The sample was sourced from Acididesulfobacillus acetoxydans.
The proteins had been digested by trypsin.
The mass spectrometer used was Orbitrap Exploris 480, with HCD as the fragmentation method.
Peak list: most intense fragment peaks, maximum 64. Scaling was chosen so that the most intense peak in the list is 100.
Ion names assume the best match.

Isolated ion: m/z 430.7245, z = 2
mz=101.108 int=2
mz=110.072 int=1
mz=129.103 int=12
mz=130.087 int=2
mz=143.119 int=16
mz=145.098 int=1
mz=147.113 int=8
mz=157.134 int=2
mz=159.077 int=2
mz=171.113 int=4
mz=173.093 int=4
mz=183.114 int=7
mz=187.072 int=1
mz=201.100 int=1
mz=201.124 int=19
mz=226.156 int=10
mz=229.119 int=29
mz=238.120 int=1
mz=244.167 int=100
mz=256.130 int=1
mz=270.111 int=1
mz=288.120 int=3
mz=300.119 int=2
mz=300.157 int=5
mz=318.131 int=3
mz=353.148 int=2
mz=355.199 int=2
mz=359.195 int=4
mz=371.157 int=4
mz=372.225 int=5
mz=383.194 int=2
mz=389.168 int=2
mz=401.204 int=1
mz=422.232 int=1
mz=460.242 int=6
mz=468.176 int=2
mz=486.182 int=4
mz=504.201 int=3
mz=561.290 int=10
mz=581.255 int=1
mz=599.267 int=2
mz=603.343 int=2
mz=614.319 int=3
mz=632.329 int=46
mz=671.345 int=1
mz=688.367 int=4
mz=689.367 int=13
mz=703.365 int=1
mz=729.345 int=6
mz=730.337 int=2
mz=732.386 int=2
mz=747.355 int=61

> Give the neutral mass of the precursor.
859.434 Da, from (m/z − 1.00728) × 2.

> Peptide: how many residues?
It has 8 residues.

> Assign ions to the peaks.
101.11 is immonium K, 129.10 is y1-H2O, 130.09 is y1-NH3, 145.10 is AT-CO internal, 147.11 is y1, 159.08 is DA-CO internal, 173.09 is AT internal, 187.07 is DA internal, 201.12 is a2, 226.16 is y2-H2O, 229.12 is b2, 244.17 is y2, 270.11 is DAT-H2O internal, 288.12 is DAT internal, 300.12 is TTD-H2O internal, 300.16 is b3, 318.13 is TTD internal, 359.20 is y3, 383.19 is b4-H2O, 389.17 is DATT internal, 401.20 is b4, 460.24 is y4, 561.29 is y5, 599.27 is b6-H2O, 614.32 is y6-H2O, 632.33 is y6, 729.35 is y7-H2O, 747.36 is y7

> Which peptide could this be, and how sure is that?
IDATTDPK
Assignment confidence: confident
Not ruled out: -

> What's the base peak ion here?
The peak at m/z 244.167 comes from y2, that is, the last 2 residues (PK), charge 1+.

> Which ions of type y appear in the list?
y1, y2, y3, y4, y5, y6 and y7.